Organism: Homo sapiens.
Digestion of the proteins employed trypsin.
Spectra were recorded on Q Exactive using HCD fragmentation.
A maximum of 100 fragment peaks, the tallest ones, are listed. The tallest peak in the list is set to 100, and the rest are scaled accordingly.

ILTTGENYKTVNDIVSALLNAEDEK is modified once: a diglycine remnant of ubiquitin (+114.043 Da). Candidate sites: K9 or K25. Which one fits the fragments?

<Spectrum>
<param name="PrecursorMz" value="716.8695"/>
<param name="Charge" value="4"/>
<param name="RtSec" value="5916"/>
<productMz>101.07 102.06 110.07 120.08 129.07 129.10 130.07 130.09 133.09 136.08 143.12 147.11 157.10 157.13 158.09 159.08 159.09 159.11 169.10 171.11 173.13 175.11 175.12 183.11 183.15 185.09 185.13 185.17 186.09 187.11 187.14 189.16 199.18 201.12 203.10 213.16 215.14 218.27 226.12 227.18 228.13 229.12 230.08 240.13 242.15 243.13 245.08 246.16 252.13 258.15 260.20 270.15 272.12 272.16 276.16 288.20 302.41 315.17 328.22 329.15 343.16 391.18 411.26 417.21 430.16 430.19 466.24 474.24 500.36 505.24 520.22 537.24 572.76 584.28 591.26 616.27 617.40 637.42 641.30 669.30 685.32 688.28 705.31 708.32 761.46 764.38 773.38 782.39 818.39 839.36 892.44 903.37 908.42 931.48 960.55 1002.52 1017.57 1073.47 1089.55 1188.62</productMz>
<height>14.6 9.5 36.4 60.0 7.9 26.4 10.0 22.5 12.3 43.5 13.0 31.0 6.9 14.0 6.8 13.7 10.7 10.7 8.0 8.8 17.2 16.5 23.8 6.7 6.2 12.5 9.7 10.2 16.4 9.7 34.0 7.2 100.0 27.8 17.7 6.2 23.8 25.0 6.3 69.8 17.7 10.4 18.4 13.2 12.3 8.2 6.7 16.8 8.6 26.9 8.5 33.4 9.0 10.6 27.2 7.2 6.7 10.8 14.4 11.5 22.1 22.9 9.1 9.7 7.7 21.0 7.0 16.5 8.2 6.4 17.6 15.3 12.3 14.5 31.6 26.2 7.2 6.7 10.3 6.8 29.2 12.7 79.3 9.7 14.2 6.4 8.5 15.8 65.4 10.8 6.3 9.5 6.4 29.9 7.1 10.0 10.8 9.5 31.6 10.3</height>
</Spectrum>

The residue carrying it is K9: ILTTGENYK[+114.0429]TVNDIVSALLNAEDEK. The evidence from y5 at 591.26, y7 at 818.39 and y10 at 1089.55 fits K9 and not K25.

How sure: confident, 99%
Marked peaks: 147.11 y1; 276.16 y2; 391.18 y3; 520.22 y4; 591.26 y5; 705.31 y6; 818.39 y7; 931.48 y8; 466.24 y8++; 1002.52 y9; 1089.55 y10; 1188.62 y11; 227.18 b2; 328.22 b3; 892.44 b8; 782.39 b13++; 129.10 y1-H2O; 130.09 y1-NH3; 258.15 y2-H2O; 688.28 y6-NH3; 411.26 b4-H2O; 773.38 b13-H2O++; 199.18 a2; 157.13 internal-AL-CO; 158.09 internal-NA-CO; 159.08 internal-TG; 159.11 internal-VS-CO; 169.10 internal-VS-H2O; 173.13 internal-TV-CO; 175.11 internal-TT-CO; 183.11 internal-TV-H2O; 185.09 internal-TT-H2O; 185.13 internal-AL; 185.17 internal-IV-CO; 186.09 internal-NA; 187.11 internal-VS; 187.14 internal-LT-CO; 201.12 internal-TV; 203.10 internal-TT; 213.16 internal-IV; 215.14 internal-LT; 228.13 internal-LN; 229.12 internal-DI; 230.08 internal-ND; 245.08 internal-ED; 272.16 internal-SAL; 315.17 internal-TVN; 329.15 internal-VND; 343.16 internal-NDI; 430.16 internal-NAED; 430.19 internal-TVND; 102.06 imm. E; 136.08 imm. Y